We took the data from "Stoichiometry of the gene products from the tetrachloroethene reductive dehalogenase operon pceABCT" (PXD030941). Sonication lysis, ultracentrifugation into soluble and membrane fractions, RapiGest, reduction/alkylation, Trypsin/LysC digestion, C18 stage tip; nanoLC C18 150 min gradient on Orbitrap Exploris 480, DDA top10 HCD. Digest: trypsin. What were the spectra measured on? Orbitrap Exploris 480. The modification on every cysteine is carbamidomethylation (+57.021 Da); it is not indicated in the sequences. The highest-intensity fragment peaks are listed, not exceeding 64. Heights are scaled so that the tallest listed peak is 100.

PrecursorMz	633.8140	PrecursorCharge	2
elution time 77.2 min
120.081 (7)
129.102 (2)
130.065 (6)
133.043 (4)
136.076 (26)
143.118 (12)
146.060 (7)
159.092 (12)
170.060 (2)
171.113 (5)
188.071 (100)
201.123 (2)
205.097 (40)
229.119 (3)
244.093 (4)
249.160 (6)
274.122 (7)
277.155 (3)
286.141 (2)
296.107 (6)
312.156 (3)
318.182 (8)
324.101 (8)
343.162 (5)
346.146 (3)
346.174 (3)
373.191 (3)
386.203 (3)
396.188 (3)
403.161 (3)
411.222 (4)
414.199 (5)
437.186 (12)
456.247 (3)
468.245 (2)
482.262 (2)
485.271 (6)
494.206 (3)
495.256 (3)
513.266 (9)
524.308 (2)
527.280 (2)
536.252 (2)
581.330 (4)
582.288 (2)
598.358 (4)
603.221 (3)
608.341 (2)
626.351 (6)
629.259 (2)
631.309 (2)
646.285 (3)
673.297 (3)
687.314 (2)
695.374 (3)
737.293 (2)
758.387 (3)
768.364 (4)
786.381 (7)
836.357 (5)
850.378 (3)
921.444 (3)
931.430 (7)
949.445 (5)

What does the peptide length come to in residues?
11 residues in total.

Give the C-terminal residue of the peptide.
Tryptophan, symbol W.

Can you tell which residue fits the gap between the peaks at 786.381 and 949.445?
Subtraction gives 163.064, which matches the residue mass of tyrosine (Y) (163.063).

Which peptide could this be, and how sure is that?
GLGGEVLCYIW (prob. 99%)

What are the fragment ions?
imm(C(cam)) 133.04
imm(Y) 136.08
a2 143.12
imm(W) 159.09
b2 171.11
y1 205.10
internal GGE 244.09
internal GEV 286.14
y2 318.18
internal GGEV 343.16
internal VLC 373.19
a5 386.20
b5-H2O 396.19
b5 414.20
internal LCY 437.19
a6 485.27
b6-H2O 495.26
b6 513.27
internal VLCY 536.25
a7 598.36
b7-H2O 608.34
b7 626.35
a8 758.39
b8-H2O 768.36
b8 786.38
a9 921.44
b9-H2O 931.43
b9 949.45

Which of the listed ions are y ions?
y1 and y2.

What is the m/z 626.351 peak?
The peak at m/z 626.351 is the ion b7, which here means the first 7 residues (GLGGEVL), charge 1+.

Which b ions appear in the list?
b2, b5, b6, b7, b8 and b9.